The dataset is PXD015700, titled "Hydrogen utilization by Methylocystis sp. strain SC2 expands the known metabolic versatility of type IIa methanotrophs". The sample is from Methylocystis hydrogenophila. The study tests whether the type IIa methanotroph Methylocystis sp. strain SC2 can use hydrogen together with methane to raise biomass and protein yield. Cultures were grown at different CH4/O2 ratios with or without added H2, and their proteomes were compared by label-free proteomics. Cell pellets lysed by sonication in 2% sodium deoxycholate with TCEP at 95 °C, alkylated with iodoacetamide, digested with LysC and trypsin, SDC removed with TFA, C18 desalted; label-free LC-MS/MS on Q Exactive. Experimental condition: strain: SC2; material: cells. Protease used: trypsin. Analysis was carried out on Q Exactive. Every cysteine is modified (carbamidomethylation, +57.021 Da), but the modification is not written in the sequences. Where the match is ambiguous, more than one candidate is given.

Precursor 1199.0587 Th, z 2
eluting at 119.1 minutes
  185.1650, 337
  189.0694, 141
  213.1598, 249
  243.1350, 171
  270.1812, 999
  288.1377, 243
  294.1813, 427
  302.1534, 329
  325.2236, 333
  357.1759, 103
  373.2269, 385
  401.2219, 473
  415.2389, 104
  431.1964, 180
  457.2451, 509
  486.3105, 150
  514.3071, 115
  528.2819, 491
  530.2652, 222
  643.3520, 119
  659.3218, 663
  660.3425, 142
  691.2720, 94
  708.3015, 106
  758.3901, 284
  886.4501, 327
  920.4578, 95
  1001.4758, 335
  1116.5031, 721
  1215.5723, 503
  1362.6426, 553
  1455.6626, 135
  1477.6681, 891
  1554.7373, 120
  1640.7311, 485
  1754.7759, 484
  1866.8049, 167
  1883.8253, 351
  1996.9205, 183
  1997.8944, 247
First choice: IVGMLENYDFVDDQVMAYFK
Confidence: 0.99
PTMs: none; Formula: C110H161N23O33S2; Monoisotopic mass: 2396.1069 Da; Backbone bonds with an ion: 17 of 19; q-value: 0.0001; Protein: Pyrroloquinoline-quinone synthase (pqqC, A0A3G8M5G1)
Ion assignments: y2 +FK = 294.18; y3 +Y = 457.25; y4 +A = 528.28; y5 +M = 659.32; y6 +V = 758.39; y7 +Q = 886.45; y8 +D = 1001.48; y9 +D = 1116.50; y10 +V = 1215.57; y11 +F = 1362.64; y12 +D = 1477.67; y13 +Y = 1640.73; y14 +N = 1754.78; y15 +E = 1883.83; b2 +IV = 213.16; b3 +G = 270.18; b4 +M = 401.22; b5 +L = 514.31; b6 +E = 643.35; b8 +NY = 920.46; y15-NH3 = 1866.80; a2 = 185.17; a4 = 373.23; a5 = 486.31; GM internal = 189.07; LE internal = 243.14; VGM internal = 288.14; GML internal = 302.15; LEN internal = 357.18; GMLE internal = 431.20